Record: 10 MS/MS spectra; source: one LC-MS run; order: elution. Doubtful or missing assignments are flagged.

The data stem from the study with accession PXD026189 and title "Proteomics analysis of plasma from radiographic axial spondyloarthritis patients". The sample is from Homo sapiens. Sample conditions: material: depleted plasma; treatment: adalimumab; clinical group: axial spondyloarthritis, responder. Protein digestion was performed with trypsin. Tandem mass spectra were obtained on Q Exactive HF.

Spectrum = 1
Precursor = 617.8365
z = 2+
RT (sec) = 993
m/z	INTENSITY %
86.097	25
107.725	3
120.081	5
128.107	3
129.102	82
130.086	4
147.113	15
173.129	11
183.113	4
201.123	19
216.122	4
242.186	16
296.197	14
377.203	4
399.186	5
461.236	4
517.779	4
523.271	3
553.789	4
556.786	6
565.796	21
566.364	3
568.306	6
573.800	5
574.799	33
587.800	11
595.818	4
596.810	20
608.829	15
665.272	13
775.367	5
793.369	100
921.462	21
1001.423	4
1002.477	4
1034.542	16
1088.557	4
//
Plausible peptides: {"VTIKPAPETEK with a sodium ion in place of a proton (+21.982 Da); the site is not settled": 0.90}
Taxon: Homo sapiens
Peak annotations: imm L/I (86.097), y1-18 (129.102), y1-17 (130.086), y1 (147.113), a2 (173.129), b2-18 (183.113), b2 (201.123), internal IK (242.186), b3-18 (296.197), y3 (399.186), y8(2+) (461.236), y9(2+) (517.779), y10(2+) (568.306), precursor-18(2+) (608.829), y7-18 (775.367), y7 (793.369), y8 (921.462), y9 (1034.542), b10 (1088.557)

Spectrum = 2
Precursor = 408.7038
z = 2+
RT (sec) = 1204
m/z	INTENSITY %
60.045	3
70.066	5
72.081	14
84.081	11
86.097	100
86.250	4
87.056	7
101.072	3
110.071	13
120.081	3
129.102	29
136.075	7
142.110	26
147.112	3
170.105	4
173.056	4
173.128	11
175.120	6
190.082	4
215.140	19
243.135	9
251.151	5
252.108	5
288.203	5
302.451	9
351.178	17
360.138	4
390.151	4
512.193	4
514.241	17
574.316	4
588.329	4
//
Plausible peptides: {"HNVYING": 0.85}
Error: +0.5 ppm; Taxon: Homo sapiens
Peak annotations: imm V (72.081), imm L/I (86.097), imm N (87.056), imm H (110.071), imm Y (136.075), y2-17 (173.056), y2 (190.082), b2 (252.108), b3 (351.178), b4 (514.241)

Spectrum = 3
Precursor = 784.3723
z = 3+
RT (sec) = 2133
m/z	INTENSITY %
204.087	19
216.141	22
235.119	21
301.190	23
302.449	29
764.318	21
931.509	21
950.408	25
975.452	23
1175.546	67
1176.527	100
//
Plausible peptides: {"HPLKPDNQ[+0.9840]PFPQ[+0.9840]SVSESC[+57.0215]PGK": 0.25, "HPLKPDN[+0.9840]QPFPQ[+0.9840]SVSESC[+57.0215]PGK": 0.25, "HPLKPDN[+0.9840]Q[+0.9840]PFPQSVSESC[+57.0215]PGK": 0.15, "HPLKPDN[+0.9840]QPFPQSVSESC[+57.0215]PGK selected as M+1": 0.15}
Peak annotations (best match): b2 (235.119), y3 (301.190), y7 (764.318), y9 (950.408), y11 (1176.527)

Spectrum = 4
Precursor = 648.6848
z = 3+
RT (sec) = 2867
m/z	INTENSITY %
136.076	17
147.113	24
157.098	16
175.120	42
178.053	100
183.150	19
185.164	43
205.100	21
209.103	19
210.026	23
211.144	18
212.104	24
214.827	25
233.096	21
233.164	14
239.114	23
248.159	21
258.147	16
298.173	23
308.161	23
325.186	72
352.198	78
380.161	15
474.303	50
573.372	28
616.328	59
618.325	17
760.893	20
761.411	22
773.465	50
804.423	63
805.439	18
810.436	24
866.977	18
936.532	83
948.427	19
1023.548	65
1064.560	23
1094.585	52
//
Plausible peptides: {"NPLVW[+3.9949]VHASPEHVVVTR": 0.85}
Error: -2.7 ppm; Taxon: Homo sapiens
Peak annotations: y1 (175.120), internal PL-28 (183.150), internal HA (209.103), internal PL (211.144), b2 (212.104), b3-17 (308.161), b3 (325.186), y4 (474.303), y5 (573.372), y11(2+) (616.328), y13(2+) (760.893), y14(2+) (810.436), y15(2+) (866.977), y8 (936.532), y9 (1023.548), y10 (1094.585)

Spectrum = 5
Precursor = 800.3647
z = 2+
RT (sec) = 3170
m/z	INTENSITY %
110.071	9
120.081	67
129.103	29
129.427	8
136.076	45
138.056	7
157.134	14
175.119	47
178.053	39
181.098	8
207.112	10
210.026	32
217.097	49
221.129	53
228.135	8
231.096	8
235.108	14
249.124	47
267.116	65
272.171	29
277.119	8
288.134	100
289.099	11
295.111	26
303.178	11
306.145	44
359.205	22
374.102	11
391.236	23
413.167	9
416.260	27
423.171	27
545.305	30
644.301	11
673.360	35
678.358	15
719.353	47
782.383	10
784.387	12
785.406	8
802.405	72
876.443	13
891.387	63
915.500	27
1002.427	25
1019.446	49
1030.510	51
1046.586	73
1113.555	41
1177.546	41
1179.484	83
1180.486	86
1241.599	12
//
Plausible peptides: {"MYQM[+15.9949]DIQ[+0.9840]QELQR": 0.95}
Error: +5.0 ppm; Taxon: Homo sapiens
Peak annotations: imm Y (136.076), y1 (175.119), a2 (267.116), b2 (295.111), y2 (303.178), y3 (416.260), b3 (423.171), y4 (545.305), y10-18(2+) (644.301), y5 (673.360), y6-18 (784.387), y6 (802.405), y7 (915.500), y8 (1030.510), y9-64 (1113.555), y9 (1177.546)

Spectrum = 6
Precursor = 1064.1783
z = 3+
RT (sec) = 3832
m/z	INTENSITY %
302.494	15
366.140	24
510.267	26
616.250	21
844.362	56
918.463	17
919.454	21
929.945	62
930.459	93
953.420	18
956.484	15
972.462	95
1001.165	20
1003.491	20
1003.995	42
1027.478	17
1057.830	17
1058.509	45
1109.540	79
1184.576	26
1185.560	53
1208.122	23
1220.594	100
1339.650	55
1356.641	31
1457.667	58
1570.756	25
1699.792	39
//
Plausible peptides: {"RPSC[+57.0215]DIDKPPPN[+0.9840]IELTGN[+0.9840]GYNELTGQFR": 0.35, "RPSC[+57.0215]DIDKPPPN[+0.9840]IELTGNGYNELTGQ[+0.9840]FR": 0.20, "RPSC[+57.0215]DIDKPPPNIELTGNGYN[+0.9840]ELTGQFR selected as M+1": 0.20, "RPSC[+57.0215]DIDKPPPN[+0.9840]IELTGNGYN[+0.9840]ELTGQFR": 0.10}
Taxon: Homo sapiens
Peak annotations (best match): b5 (616.250), b7 (844.362), b8 (972.462), b18(2+) (1003.995), precursor-17(3+) (1058.509), y9-18 (1109.540), y10 (1184.576), y12 (1356.641), y13 (1457.667), y14 (1570.756), y15 (1699.792)

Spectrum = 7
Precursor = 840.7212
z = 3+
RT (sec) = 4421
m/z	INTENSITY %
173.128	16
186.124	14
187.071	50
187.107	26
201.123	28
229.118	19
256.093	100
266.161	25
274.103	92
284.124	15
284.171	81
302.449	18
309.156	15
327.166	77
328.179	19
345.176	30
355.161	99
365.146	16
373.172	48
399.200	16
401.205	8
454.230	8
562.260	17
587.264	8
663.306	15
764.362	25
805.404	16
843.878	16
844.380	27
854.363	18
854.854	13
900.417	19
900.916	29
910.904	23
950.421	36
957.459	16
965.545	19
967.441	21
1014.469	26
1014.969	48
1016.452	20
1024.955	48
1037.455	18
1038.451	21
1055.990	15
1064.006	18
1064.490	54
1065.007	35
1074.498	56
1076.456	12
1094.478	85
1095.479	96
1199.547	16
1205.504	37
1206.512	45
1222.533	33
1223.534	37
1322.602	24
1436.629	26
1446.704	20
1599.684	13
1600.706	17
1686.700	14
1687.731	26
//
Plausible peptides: no confident match

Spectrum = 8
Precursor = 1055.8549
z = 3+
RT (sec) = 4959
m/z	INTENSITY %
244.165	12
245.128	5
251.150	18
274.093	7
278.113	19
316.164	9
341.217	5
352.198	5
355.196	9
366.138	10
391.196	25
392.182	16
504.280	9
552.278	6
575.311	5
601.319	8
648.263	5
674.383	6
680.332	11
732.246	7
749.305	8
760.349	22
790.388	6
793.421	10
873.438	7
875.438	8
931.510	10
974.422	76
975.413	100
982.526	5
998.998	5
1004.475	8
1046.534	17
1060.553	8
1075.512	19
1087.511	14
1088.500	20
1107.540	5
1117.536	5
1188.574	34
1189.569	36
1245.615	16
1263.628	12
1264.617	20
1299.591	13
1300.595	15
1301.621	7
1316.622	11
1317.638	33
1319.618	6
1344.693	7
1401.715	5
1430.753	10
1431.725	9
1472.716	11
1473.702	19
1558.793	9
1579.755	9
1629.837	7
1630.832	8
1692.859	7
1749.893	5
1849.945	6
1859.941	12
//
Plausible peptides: {"YN[+0.9840]ILPEKEEFPFALGVQTLPQTC[+57.0215]DEPK selected as M+1": 0.85}
Taxon: Homo sapiens
Peak annotations: y2 (244.165), internal PFA (316.164), internal ALGV (341.217), y3-18 (355.196), b3 (392.182), y5 (648.263), y6 (749.305), internal PEKEEF (760.349), b13(2+) (790.388), b15(2+) (875.438), y8 (974.422), y9 (1087.511), b9 (1117.536), y10 (1188.574), y10 13C (1189.569), b10 (1264.617), y11-17 (1299.591), y11-17 13C (1300.595), y11 (1316.622), y13 (1472.716), b13 (1579.755), b14 (1692.859), b15 (1749.893)

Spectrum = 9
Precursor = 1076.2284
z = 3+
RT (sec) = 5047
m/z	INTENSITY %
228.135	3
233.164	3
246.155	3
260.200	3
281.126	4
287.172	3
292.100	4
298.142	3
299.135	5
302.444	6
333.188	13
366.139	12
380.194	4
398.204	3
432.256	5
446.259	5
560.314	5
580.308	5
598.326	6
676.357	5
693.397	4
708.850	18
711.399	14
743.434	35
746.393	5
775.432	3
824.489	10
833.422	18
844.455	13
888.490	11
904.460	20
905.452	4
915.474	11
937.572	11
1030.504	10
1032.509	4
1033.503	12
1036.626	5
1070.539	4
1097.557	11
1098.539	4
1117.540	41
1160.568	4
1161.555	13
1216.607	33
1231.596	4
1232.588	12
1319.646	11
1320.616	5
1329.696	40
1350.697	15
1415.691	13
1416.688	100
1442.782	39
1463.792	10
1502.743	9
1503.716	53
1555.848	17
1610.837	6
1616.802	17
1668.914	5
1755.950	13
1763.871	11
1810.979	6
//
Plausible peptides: {"LTGKIDFLNNYALFLSPSAQQ[+0.9840]ASWQVSAR": 0.95}
Error: +5.4 ppm; Taxon: Homo sapiens
Peak annotations: internal LN (228.135), y2 (246.155), internal TGK (287.172), y3 (333.188), y4 (432.256), y5 (560.314), y13(2+) (708.850), y6 (746.393), b7 (775.432), y7 (833.422), y8 (904.460), y9 (1033.503), precursor-17(3+) (1070.539), y10 (1161.555), y11 (1232.588), y12 (1319.646), b12 (1350.697), y13 (1416.688), b13 (1463.792), y14 (1503.716), b14 (1610.837), y15 (1616.802), y16 (1763.871), b16 (1810.979)

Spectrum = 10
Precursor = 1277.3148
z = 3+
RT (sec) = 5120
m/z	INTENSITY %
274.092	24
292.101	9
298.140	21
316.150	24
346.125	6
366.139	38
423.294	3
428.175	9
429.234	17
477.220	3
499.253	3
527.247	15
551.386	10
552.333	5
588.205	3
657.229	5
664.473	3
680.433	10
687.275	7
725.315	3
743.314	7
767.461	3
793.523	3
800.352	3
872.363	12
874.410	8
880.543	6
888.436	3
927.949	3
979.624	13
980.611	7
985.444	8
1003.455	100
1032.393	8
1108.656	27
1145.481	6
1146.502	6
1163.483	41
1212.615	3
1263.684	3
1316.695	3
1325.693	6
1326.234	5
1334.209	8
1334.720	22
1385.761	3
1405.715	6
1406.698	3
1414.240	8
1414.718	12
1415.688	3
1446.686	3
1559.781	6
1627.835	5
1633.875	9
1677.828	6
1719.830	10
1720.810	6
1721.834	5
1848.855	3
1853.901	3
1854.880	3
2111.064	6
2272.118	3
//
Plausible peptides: {"DTVIKPLLVEPEGLEKETTFNSLLC[+57.0215]PSGGEVSEEL": 0.90}
Error: -0.1 ppm; Taxon: Homo sapiens
Peak annotations: b3-18 (298.140), b3 (316.150), internal SEE (346.125), internal PLLV (423.294), internal PSGGE (428.175), b4 (429.234), y4 (477.220), internal PSGGEV (527.247), b7 (767.461), b8 (880.543), b9 (979.624), y10-18 (985.444), y10 (1003.455), b10 (1108.656), y11-18 (1145.481), y11 (1163.483), b22-17(2+) (1212.615), b24-17(2+) (1325.693), b24(2+) (1334.209), b24(2+) 13C (1334.720), b25-17(2+) (1405.715), b25(2+) (1414.240), b30(2+) (1627.835), b15 (1633.875)